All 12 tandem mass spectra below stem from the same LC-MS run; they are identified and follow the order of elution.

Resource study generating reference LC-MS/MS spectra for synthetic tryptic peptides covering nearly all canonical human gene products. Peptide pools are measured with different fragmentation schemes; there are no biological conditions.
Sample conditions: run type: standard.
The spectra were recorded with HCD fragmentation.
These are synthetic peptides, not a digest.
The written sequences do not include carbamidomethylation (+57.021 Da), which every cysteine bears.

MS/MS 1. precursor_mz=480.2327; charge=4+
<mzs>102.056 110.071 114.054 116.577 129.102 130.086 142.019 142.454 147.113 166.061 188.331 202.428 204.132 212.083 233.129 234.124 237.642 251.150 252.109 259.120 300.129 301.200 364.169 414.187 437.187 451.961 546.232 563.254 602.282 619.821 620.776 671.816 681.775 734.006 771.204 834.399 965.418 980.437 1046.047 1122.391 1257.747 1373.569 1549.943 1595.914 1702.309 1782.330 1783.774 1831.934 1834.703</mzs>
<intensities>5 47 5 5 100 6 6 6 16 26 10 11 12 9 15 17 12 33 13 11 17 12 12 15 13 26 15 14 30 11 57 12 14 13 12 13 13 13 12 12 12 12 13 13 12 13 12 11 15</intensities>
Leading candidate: IHNGQKPYECKQCQK 0.90
Share of listed intensity explained: 52%
Annotated peaks:
* 147.113 = y1+ +K
* 563.254 = y4+ +QCQ
* 980.437 = y7+ +ECK
* 620.776 = y9++ +PY
* 414.187 = y9+++
* 834.399 = y13++
* 602.282 = y14+++ +H
* 451.961 = y14++++
* 251.150 = b2+ +IH
* 129.102 = y1-H2O+
* 130.086 = y1-NH3+
* 546.232 = y4-NH3+
* 300.129 = int(NGQ)
* 437.187 = int(HNGQ)
* 102.056 = imm(E)
* 110.071 = imm(H)

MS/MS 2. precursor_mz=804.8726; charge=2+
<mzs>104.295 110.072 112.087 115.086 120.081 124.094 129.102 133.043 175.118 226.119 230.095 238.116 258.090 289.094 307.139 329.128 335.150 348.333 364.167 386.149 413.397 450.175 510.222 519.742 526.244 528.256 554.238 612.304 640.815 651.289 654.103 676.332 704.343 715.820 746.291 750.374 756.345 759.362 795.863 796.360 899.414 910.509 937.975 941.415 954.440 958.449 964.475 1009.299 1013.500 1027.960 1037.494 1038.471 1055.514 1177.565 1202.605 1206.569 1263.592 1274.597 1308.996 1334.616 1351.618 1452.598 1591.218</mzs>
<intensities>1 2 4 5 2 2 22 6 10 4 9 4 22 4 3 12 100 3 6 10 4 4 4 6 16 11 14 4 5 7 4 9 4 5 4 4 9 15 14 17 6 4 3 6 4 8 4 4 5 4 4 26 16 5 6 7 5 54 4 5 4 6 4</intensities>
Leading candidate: PCAGPAPPPASRDCR 0.99
Share of listed intensity explained: 73%
Annotated peaks:
* 175.118 = y1+ +R
* 335.150 = y2+ +C
* 450.175 = y3+ +D
* 958.449 = y8+
* 1055.514 = y9+ +P
* 528.256 = y9++
* 612.304 = y11++ +PA
* 640.815 = y12++ +G
* 676.332 = y13++ +A
* 756.345 = y14++ +C
* 258.090 = b2+ +PC
* 329.128 = b3+ +A
* 386.149 = b4+ +G
* 554.238 = b6+ +PA
* 651.289 = b7+ +P
* 1274.597 = b13+
* 941.415 = y8-NH3+
* 1037.494 = y9-H2O+
* 1038.471 = y9-NH3+
* 519.742 = y9-NH3++
* 1206.569 = y11-NH3+
* 1263.592 = y12-NH3+
* 1334.616 = y13-NH3+
* 230.095 = a2+
* 526.244 = a6+
* 795.863 = p-H2O++
* 796.360 = p-NH3++
* 226.119 = int(AGP)
* 112.087 = imm(R-NH3)
* 133.043 = imm(C(cam))

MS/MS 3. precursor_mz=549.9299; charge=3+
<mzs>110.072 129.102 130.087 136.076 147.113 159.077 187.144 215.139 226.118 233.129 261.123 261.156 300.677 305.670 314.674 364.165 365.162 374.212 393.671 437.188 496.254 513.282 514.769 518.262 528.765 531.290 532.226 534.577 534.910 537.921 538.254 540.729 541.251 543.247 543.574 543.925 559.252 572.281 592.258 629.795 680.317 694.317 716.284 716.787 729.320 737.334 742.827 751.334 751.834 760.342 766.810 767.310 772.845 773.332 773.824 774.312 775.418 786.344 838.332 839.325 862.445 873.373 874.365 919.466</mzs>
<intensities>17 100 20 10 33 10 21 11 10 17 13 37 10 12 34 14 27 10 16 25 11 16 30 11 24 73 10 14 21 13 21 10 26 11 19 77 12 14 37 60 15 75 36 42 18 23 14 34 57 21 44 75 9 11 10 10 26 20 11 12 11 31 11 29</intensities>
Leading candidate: LRSSSPFSGHSDENK 0.99
Share of listed intensity explained: 59%
Annotated peaks:
* 147.113 = y1+ +K
* 261.156 = y2+ +N
* 592.258 = y5+ +SDE
* 729.320 = y6+ +H
* 365.162 = y6++
* 786.344 = y7+ +G
* 393.671 = y7++
* 873.373 = y8+ +S
* 437.188 = y8++
* 559.252 = y10++ +PF
* 531.290 = b5+
* 314.674 = b6++ +P
* 775.418 = b7+ +F
* 862.445 = b8+ +S
* 919.466 = b9+ +G
* 528.765 = b10++ +H
* 572.281 = b11++ +S
* 629.795 = b12++ +D
* 694.317 = b13++ +E
* 751.334 = b14++ +N
* 129.102 = y1-H2O+
* 130.087 = y1-NH3+
* 513.282 = b5-H2O+
* 305.670 = b6-H2O++
* 742.827 = b14-NH3++
* 543.925 = p-H2O+++
* 110.072 = imm(H)
* 751.834 = b14++ iso1

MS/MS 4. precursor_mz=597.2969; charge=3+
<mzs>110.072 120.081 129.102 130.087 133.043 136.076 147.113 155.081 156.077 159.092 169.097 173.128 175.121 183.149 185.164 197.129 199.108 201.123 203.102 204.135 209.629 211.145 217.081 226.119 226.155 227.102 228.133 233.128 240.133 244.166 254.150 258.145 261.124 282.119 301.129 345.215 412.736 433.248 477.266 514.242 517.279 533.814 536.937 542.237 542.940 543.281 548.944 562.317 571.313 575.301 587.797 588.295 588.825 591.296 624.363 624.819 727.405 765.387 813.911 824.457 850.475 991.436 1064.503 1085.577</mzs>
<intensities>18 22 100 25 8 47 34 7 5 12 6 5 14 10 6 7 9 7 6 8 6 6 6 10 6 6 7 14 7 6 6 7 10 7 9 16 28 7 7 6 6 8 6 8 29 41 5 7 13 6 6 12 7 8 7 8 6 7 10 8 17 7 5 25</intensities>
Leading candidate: YPGSHYPEIVRSPCK 0.90
Share of listed intensity explained: 46%
Annotated peaks:
* 147.113 = y1+ +K
* 1085.577 = y9+
* 624.819 = y10++ +Y
* 765.387 = y13++ +GSH
* 813.911 = y14++ +P
* 542.940 = y14+++
* 261.124 = b2+ +YP
* 542.237 = b5+ +GSH
* 129.102 = y1-H2O+
* 130.087 = y1-NH3+
* 233.128 = a2+
* 514.242 = a5+
* 591.296 = p-H2O+++
* 282.119 = int(GSH)
* 110.072 = imm(H)
* 133.043 = imm(C(cam))
* 136.076 = imm(Y)

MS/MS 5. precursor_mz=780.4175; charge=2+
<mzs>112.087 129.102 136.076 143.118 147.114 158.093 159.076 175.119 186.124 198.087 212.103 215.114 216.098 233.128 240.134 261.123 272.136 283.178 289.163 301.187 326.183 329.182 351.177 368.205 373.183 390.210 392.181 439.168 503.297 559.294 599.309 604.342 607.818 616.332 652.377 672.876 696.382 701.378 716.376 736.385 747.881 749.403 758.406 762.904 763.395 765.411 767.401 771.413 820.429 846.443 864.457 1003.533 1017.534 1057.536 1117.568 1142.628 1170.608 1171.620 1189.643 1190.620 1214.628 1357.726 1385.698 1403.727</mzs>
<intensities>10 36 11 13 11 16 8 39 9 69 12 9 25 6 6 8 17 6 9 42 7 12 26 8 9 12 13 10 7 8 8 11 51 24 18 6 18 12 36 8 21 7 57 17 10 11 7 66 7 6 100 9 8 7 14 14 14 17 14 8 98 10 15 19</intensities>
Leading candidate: ASGLPNRPYTLTGGR 0.99
Share of listed intensity explained: 64%
Annotated peaks:
* 175.119 = y1+ +R
* 289.163 = y3+ +GG
* 390.210 = y4+ +T
* 503.297 = y5+ +L
* 604.342 = y6+ +T
* 767.401 = y7+ +Y
* 864.457 = y8+ +P
* 616.332 = y11++ +PNR
* 672.876 = y12++ +L
* 701.378 = y13++ +G
* 159.076 = b2+ +AS
* 216.098 = b3+ +G
* 329.182 = b4+ +L
* 696.382 = b7+ +PNR
* 1057.536 = b10+ +PYT
* 158.093 = y1-NH3+
* 215.114 = y2-NH3+
* 272.136 = y3-NH3+
* 373.183 = y4-NH3+
* 749.403 = y7-H2O+
* 846.443 = y8-H2O+
* 1003.533 = y9-NH3+
* 1117.568 = y10-NH3+
* 559.294 = y10-NH3++
* 1214.628 = y11-NH3+
* 607.818 = y11-NH3++
* 736.385 = y14-NH3++
* 198.087 = b3-H2O+
* 301.187 = a4+
* 771.413 = p-H2O++
* 212.103 = int(PN)
* 233.128 = int(PY-CO)
* 261.123 = int(PY)
* 368.205 = int(PNR)
* 112.087 = imm(R-NH3)
* 136.076 = imm(Y)

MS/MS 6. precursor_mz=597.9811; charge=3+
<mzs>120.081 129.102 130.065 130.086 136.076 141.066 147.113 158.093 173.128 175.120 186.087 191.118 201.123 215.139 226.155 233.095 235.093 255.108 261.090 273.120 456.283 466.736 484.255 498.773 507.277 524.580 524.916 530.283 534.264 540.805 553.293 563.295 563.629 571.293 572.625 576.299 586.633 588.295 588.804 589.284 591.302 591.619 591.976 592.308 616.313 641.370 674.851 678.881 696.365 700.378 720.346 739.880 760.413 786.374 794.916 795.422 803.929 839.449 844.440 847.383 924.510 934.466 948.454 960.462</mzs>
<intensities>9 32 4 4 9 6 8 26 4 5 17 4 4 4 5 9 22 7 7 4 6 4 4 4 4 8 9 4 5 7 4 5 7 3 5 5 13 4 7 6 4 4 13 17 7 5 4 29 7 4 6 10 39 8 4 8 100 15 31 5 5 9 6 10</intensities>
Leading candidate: NASYYLRPWPPRGSK 0.99
Share of listed intensity explained: 55%
Annotated peaks:
* 147.113 = y1+ +K
* 641.370 = y6+
* 924.510 = y8+ +PW
* 540.805 = y9++ +R
* 678.881 = y11++ +YL
* 760.413 = y12++ +Y
* 507.277 = y12+++
* 803.929 = y13++ +S
* 839.449 = y14++ +A
* 186.087 = b2+ +NA
* 273.120 = b3+ +S
* 129.102 = y1-H2O+
* 130.086 = y1-NH3+
* 794.916 = y13-H2O++
* 795.422 = y13-NH3++
* 255.108 = b3-H2O+
* 948.454 = b8-NH3+
* 158.093 = a2+
* 591.976 = p-H2O+++
* 592.308 = p-NH3+++
* 136.076 = imm(Y)

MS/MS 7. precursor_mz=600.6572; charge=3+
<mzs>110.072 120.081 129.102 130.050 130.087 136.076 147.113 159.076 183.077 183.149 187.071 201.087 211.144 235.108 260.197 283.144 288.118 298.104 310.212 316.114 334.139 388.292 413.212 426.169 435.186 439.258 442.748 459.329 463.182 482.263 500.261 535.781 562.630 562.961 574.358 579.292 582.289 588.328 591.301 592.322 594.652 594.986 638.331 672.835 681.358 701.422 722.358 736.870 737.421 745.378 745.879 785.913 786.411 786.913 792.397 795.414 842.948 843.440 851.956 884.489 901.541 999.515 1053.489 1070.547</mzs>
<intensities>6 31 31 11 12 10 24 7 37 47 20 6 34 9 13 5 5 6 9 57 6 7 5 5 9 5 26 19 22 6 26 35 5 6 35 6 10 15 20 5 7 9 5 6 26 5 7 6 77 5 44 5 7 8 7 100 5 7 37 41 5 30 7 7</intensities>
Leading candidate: PLVEWLRNPGPQHEK 0.99
Share of listed intensity explained: 40%
Annotated peaks:
* 147.113 = y1+ +K
* 413.212 = y3+ +HE
* 638.331 = y5+ +PQ
* 792.397 = y7+ +PG
* 681.358 = y11++
* 745.879 = y12++ +E
* 795.414 = y13++ +V
* 851.956 = y14++ +L
* 211.144 = b2+ +PL
* 310.212 = b3+ +V
* 439.258 = b4+ +E
* 129.102 = y1-H2O+
* 130.087 = y1-NH3+
* 736.870 = y12-H2O++
* 786.411 = y13-H2O++
* 842.948 = y14-H2O++
* 843.440 = y14-NH3++
* 183.149 = a2+
* 594.652 = p-H2O+++
* 594.986 = p-NH3+++
* 110.072 = imm(H)
* 786.913 = y13-H2O++ iso1

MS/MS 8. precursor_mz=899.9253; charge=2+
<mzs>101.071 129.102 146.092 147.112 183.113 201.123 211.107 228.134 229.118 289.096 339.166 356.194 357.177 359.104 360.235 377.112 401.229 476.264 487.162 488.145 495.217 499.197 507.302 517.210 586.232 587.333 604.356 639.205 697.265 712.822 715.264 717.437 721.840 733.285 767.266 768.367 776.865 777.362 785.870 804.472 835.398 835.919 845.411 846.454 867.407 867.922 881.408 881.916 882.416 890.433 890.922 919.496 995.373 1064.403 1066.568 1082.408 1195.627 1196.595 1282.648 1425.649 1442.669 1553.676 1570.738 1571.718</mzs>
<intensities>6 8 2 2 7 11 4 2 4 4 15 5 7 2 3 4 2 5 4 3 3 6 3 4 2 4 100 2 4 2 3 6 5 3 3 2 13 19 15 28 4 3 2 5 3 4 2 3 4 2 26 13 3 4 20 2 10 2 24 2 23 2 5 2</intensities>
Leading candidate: EVQCSEFDSIPFRGK 0.99
Share of listed intensity explained: 85%
Annotated peaks:
* 147.112 = y1+ +K
* 360.235 = y3+ +RG
* 507.302 = y4+ +F
* 604.356 = y5+ +P
* 717.437 = y6+ +I
* 804.472 = y7+ +S
* 919.496 = y8+ +D
* 1066.568 = y9+ +F
* 1195.627 = y10+ +E
* 1282.648 = y11+ +S
* 1442.669 = y12+ +C
* 721.840 = y12++
* 1570.738 = y13+ +Q
* 785.870 = y13++
* 835.398 = y14++ +V
* 229.118 = b2+ +EV
* 357.177 = b3+ +Q
* 517.210 = b4+ +C
* 733.285 = b6+ +SE
* 995.373 = b8+ +FD
* 1082.408 = b9+ +S
* 129.102 = y1-H2O+
* 587.333 = y5-NH3+
* 1425.649 = y12-NH3+
* 712.822 = y12-H2O++
* 776.865 = y13-H2O++
* 777.362 = y13-NH3++
* 211.107 = b2-H2O+
* 339.166 = b3-H2O+
* 499.197 = b4-H2O+
* 586.232 = b5-H2O+
* 715.264 = b6-H2O+
* 1064.403 = b9-H2O+
* 201.123 = a2+
* 890.922 = p-H2O++
* 228.134 = int(VQ)
* 289.096 = int(QC)
* 359.104 = int(CSE-H2O)
* 377.112 = int(CSE)
* 401.229 = int(PFR)
* 101.071 = imm(Q)

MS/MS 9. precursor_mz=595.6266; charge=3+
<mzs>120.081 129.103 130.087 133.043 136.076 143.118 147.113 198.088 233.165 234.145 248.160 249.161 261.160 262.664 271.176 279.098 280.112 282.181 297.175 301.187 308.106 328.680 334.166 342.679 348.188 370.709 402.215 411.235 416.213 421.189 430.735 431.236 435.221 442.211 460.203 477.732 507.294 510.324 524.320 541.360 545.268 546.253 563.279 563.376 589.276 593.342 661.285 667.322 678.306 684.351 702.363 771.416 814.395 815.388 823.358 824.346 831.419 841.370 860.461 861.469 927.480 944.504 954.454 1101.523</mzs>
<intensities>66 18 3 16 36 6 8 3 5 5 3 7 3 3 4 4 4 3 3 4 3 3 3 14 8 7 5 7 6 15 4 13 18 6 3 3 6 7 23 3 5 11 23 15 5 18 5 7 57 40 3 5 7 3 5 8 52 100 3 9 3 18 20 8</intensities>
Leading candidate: KNPALCFLYDQSNSK 0.99
Share of listed intensity explained: 83%
Annotated peaks:
* 147.113 = y1+ +K
* 234.145 = y2+ +S
* 348.188 = y3+ +N
* 435.221 = y4+ +S
* 563.279 = y5+ +Q
* 678.306 = y6+ +D
* 841.370 = y7+ +Y
* 421.189 = y7++
* 954.454 = y8+ +L
* 477.732 = y8++
* 1101.523 = y9+ +F
* 411.235 = b4+
* 524.320 = b5+ +L
* 262.664 = b5++
* 684.351 = b6+ +C
* 342.679 = b6++
* 831.419 = b7+ +F
* 416.213 = b7++
* 944.504 = b8+ +L
* 129.103 = y1-H2O+
* 130.087 = y1-NH3+
* 545.268 = y5-H2O+
* 546.253 = y5-NH3+
* 661.285 = y6-NH3+
* 823.358 = y7-H2O+
* 824.346 = y7-NH3+
* 507.294 = b5-NH3+
* 667.322 = b6-NH3+
* 334.166 = b6-NH3++
* 814.395 = b7-NH3+
* 927.480 = b8-NH3+
* 233.165 = int(FL-CO)
* 261.160 = int(FL)
* 279.098 = int(YD)
* 280.112 = int(CF-CO)
* 282.181 = int(PAL)
* 308.106 = int(CF)
* 442.211 = int(PALC)
* 702.363 = int(PALCFL)
* 120.081 = imm(F)
* 133.043 = imm(C(cam))
* 136.076 = imm(Y)

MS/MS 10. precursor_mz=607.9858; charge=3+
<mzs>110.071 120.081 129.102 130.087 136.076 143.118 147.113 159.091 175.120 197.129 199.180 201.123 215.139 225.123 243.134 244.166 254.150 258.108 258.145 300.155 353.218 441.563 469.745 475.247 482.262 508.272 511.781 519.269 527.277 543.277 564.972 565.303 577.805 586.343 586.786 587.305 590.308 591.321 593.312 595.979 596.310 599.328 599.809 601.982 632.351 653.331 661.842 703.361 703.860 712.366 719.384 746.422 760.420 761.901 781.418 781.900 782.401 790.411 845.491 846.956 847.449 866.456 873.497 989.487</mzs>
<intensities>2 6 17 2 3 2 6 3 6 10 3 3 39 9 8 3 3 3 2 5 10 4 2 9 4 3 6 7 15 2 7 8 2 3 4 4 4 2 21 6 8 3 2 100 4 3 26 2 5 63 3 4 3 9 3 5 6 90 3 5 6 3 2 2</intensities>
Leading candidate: ELGVTHYRFSISWAR 0.99
Share of listed intensity explained: 78%
Annotated peaks:
* 175.120 = y1+ +R
* 519.269 = y4+ +SWA
* 632.351 = y5+ +I
* 719.384 = y6+ +S
* 866.456 = y7+ +F
* 511.781 = y8++ +R
* 593.312 = y9++ +Y
* 661.842 = y10++ +H
* 712.366 = y11++ +T
* 761.901 = y12++ +V
* 508.272 = y12+++
* 790.411 = y13++ +G
* 527.277 = y13+++
* 846.956 = y14++ +L
* 564.972 = y14+++
* 243.134 = b2+ +EL
* 300.155 = b3+ +G
* 653.331 = y10-NH3++
* 703.361 = y11-H2O++
* 781.900 = y13-NH3++
* 225.123 = b2-H2O+
* 482.262 = b5-H2O+
* 469.745 = b8-H2O++
* 543.277 = b9-H2O++
* 215.139 = a2+
* 601.982 = p-H2O+++
* 201.123 = int(VT)
* 258.145 = int(GVT)
* 110.071 = imm(H)
* 120.081 = imm(F)
* 136.076 = imm(Y)
* 159.091 = imm(W)
* 565.303 = y14+++ iso1
* 782.401 = y13-NH3++ iso1

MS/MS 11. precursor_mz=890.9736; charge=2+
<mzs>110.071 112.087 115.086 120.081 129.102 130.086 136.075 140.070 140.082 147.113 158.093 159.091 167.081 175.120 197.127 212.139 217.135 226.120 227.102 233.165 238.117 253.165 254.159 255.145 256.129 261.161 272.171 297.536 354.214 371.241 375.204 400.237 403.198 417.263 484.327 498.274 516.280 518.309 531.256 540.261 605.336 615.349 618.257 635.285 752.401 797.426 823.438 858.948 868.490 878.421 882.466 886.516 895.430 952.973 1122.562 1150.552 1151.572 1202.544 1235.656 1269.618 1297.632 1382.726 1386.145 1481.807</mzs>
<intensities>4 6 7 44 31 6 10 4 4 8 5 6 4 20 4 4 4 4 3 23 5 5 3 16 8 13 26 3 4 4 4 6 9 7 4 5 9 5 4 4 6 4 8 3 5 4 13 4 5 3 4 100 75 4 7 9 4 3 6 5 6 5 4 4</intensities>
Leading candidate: FLRESFDPSAFLVPR 0.99
Share of listed intensity explained: 69%
Annotated peaks:
* 175.120 = y1+ +R
* 272.171 = y2+ +P
* 371.241 = y3+ +V
* 484.327 = y4+ +L
* 886.516 = y8+
* 1235.656 = y11+ +SFD
* 261.161 = b2+ +FL
* 417.263 = b3+ +R
* 895.430 = b7+
* 540.261 = b9++ +PS
* 1150.552 = b10+ +A
* 1297.632 = b11+ +F
* 158.093 = y1-NH3+
* 255.145 = y2-NH3+
* 354.214 = y3-NH3+
* 868.490 = y8-H2O+
* 400.237 = b3-NH3+
* 878.421 = b7-NH3+
* 531.256 = b9-H2O++
* 233.165 = a2+
* 1122.562 = a10+
* 882.466 = p-NH3++
* 197.127 = int(VP)
* 238.117 = int(PSA-H2O)
* 256.129 = int(PSA)
* 403.198 = int(PSAF)
* 516.280 = int(PSAFL)
* 615.349 = int(PSAFLV)
* 112.087 = imm(R-NH3)
* 120.081 = imm(F)

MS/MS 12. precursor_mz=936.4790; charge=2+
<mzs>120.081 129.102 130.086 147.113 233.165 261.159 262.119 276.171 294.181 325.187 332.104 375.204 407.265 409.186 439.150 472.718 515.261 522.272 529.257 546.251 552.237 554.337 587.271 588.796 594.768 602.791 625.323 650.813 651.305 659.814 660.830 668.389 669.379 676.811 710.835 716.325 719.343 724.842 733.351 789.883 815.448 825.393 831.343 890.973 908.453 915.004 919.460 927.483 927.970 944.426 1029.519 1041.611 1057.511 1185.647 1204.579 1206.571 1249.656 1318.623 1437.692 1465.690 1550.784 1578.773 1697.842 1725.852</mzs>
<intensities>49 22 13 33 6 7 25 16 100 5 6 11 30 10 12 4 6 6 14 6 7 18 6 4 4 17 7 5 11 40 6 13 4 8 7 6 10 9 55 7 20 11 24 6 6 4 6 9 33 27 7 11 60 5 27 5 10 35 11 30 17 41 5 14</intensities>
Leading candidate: GNCVREDLIFNFLFK 0.99
Share of listed intensity explained: 85%
Annotated peaks:
* 147.113 = y1+ +K
* 294.181 = y2+ +F
* 407.265 = y3+ +L
* 554.337 = y4+ +F
* 815.448 = y6+ +FN
* 1041.611 = y8+ +LI
* 332.104 = b3+ +GNC
* 587.271 = b5+ +VR
* 831.343 = b7+ +ED
* 944.426 = b8+ +L
* 472.718 = b8++
* 1057.511 = b9+ +I
* 529.257 = b9++
* 1204.579 = b10+ +F
* 602.791 = b10++
* 1318.623 = b11+ +N
* 659.814 = b11++
* 1465.690 = b12+ +F
* 733.351 = b12++
* 1578.773 = b13+ +L
* 789.883 = b13++
* 1725.852 = b14+ +F
* 129.102 = y1-H2O+
* 130.086 = y1-NH3+
* 276.171 = y2-H2O+
* 650.813 = b11-H2O++
* 651.305 = b11-NH3++
* 724.842 = b12-NH3++
* 1029.519 = a9+
* 1437.692 = a12+
* 1550.784 = a13+
* 1697.842 = a14+
* 927.483 = p-H2O++
* 927.970 = p-NH3++
* 233.165 = int(IF-CO)
* 261.159 = int(IF)
* 262.119 = int(FN)
* 375.204 = int(IFN)
* 409.186 = int(FNF)
* 522.272 = int(IFNF)
* 120.081 = imm(F)